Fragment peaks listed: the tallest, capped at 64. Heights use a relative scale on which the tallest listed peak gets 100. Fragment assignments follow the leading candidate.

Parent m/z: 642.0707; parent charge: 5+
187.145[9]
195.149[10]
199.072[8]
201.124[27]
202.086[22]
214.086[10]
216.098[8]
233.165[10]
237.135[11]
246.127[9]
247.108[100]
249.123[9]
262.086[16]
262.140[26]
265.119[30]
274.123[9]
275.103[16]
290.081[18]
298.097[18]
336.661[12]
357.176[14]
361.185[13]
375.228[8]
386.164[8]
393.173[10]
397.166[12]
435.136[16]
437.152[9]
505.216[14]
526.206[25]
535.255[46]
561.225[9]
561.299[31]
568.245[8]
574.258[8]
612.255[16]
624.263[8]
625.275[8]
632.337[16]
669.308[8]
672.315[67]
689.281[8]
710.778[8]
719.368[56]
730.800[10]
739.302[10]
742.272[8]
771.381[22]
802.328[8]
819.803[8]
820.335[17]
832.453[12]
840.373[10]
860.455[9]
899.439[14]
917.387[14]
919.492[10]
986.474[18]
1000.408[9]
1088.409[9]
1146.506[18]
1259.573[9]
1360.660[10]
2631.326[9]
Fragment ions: y2 at 262.140, y3 at 375.228, y4 at 535.255, y5 at 672.315, y5(2+) at 336.661, y6 at 771.381, y7 at 899.439, y8 at 986.474, y9 at 1146.506, b2-18 at 275.103, b3-18 at 435.136, a2 at 265.119, int VHC[Carbamidomethyl] at 397.166, int C[Carbamidomethyl]EF at 437.152, int HGYF at 505.216, int HC[Carbamidomethyl]LD at 526.206
Interpretation: EYC[Carbamidomethyl]EFM[Oxidation]HGYFHEEATLC[Carbamidomethyl]SQVHC[Carbamidomethyl]LDK
Confidence: fairly high
Alternative assignments: none
Modifications: carbamidomethylation on C3, oxidation on M6, carbamidomethylation on C17 and carbamidomethylation on C22
Molecular formula: C138H196N36O45S4
Theoretical neutral mass: 3205.3038 Da
Explained intensity: 34%
Protein: Inactive rhomboid protein 2 (RHBDF2, Q6PJF5)
Location: 614-638
Residues the ladder does not order: E1-L16, D24-K25

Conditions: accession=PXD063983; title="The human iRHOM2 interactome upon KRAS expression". Sample source (organism): Homo sapiens. Conditions of this sample: material: cells (anti-HA immunoprecipitate); genotype: HA-iRhom2 wild type; treatment: KRAS G12V expression; medium: DMEM high glucose with 10% FBS; extract: anti-HA pull-down, on-bead tryptic digest. Digestion was done with trypsin. Acquisition: HCD on Q Exactive.